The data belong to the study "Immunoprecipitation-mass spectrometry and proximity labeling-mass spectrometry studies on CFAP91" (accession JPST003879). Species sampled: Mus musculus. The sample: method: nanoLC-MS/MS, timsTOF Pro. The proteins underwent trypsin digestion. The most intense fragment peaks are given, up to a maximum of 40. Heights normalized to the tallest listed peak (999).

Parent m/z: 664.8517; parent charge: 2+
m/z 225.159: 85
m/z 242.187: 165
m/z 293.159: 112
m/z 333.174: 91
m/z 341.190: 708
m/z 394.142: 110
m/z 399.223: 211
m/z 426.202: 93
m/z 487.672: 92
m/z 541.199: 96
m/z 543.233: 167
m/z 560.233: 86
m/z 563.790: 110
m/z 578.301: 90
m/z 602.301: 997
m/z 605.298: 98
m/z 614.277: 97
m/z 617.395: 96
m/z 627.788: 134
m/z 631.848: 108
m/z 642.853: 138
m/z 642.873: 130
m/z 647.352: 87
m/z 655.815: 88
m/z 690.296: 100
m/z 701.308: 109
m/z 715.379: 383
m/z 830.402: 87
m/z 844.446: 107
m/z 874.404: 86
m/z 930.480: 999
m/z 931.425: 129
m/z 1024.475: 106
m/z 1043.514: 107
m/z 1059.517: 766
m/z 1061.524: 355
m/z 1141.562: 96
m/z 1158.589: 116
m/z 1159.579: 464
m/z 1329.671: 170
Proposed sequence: (cam)-IVESQINFHGK - probable
Modified residues: carbamidomethylation on the N-terminus
Molecular formula: C59H93N17O18
Monoisotopic mass: 1327.6884 Da
Share of listed intensity explained: 53%
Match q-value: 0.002
Protein: Deleted in azoospermia-like (Dazl, Q64368)
Position in protein: 96-106
Organism: Mus musculus
Stretches of unproven order: S4-Q5, N7-F8, H9-K11
Marked peaks:
mz,ion
341.190,y(3)
602.301,y(5)
715.379,y(6)
930.480,y(8)
1059.517,y(9)
1158.589,y(10)
399.223,b(3)
1141.562,y(10)-NH3
242.187,a(2)